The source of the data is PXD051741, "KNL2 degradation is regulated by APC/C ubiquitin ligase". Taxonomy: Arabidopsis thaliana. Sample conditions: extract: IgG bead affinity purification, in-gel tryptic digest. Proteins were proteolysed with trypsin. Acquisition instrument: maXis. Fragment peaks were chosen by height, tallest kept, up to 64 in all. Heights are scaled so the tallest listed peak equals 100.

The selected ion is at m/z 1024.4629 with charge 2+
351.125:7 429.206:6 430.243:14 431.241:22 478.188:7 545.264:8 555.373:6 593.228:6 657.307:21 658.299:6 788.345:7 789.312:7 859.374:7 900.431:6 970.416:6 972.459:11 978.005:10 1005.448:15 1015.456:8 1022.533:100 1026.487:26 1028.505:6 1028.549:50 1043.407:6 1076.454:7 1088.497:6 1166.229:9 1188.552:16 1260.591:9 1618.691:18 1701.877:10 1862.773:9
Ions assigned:
ion	m/z
y4	430.243
y5	545.264
y9	1088.497
y11	1260.591
b6	657.307
b7	788.345
b8	859.374
b11	1188.552
b14	1618.691
prec-H2O^2	1015.456
Peptide call: ATAEHFMATDIEWDPTGR
Posterior probability: 90%
Mods: none | Chemical formula: C89H130N24O30S | Monoisotopic mass: 2046.9105 Da | Bond coverage: 7 of 17